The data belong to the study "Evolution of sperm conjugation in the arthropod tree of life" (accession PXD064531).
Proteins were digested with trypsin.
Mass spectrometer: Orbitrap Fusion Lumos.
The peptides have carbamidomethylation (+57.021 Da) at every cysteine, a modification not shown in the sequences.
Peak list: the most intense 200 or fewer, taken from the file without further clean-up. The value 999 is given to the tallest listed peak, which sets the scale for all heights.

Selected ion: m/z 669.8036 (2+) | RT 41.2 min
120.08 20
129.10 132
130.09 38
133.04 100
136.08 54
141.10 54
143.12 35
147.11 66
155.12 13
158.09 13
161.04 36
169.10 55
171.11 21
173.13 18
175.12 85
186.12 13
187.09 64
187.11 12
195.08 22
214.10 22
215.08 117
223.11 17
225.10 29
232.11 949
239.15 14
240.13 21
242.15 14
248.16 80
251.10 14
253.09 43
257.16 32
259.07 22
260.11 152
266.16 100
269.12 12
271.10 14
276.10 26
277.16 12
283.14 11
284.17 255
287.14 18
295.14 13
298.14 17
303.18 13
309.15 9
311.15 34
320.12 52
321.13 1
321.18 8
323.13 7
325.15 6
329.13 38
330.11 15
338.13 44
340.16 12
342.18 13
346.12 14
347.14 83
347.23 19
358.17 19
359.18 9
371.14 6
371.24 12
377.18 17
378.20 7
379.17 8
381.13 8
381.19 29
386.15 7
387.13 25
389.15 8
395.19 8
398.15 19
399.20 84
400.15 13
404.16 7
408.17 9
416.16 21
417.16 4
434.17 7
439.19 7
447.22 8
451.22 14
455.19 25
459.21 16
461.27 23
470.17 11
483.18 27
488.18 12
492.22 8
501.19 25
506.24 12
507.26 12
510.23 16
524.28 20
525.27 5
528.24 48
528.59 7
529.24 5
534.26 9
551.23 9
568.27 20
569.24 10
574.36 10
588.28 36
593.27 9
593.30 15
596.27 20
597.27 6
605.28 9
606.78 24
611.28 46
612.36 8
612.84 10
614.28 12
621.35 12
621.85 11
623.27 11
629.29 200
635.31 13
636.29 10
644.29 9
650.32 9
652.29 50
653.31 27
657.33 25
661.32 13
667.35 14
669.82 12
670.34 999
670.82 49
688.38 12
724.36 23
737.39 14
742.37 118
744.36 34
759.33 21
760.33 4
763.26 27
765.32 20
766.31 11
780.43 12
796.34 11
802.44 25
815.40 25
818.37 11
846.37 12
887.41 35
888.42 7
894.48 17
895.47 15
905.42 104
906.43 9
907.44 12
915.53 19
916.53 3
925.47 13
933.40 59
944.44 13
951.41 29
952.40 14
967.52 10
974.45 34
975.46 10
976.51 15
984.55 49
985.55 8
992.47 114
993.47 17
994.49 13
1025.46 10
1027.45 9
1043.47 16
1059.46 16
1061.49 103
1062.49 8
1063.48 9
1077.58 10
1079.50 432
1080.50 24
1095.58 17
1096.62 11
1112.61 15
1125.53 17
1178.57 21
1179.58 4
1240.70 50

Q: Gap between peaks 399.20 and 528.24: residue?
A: Gap: 129.04 | Match: glutamate (E) | Residue mass: 129.04

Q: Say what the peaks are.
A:
ion	m/z
y1-H2O	129.10
y1-NH3	130.09
a1	133.04
Imm-Y	136.08
y1	147.11
internal-VS-H2O	169.10
internal-VS	187.11
internal-SY-CO	223.11
internal-DH-CO	225.10
a2	232.11
internal-SY	251.10
internal-DH	253.09
b2	260.11
y2-H2O	266.16
internal-YI	277.16
y2	284.17
internal-SSY-H2O	320.12
internal-SSY-H2O M+1	321.13
b3-H2O	329.13
internal-SSY	338.13
internal-TED	346.12
b3	347.14
internal-YIT	378.20
y3-H2O	381.19
y3	399.20
b4-H2O	416.16
b4	434.17
internal-SSYI	451.22
internal-TEDH	483.18
y4-H2O	510.23
y4	528.24
y4 M+1	529.24
y5-H2O	611.28
y5	629.29
y6-H2O	724.36
y6	742.37
y8-H2O	974.45
y8-H2O M+1	975.46
y8	992.47
y8 M+1	993.47
y9-H2O	1061.49
y9-H2O M+1	1062.49
y9	1079.50
y9 M+1	1080.50
y10	1178.57
y10 M+1	1179.58

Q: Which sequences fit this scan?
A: CVSSYITEDHK 99%

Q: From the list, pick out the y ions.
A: y1, y2, y3, y4, y5, y6, y8, y9 and y10.

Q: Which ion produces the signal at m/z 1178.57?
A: The ion y10 accounts for m/z 1178.57: the last 10 residues (VSSYITEDHK), charge 1+.

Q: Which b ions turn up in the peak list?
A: b2, b3 and b4.

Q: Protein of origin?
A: Chitin-binding type-2 domain-containing protein (g.20969, A0A1B6FXY7, Cuerna arida), residues 67 to 77; it is shared, with other genes numbering 2.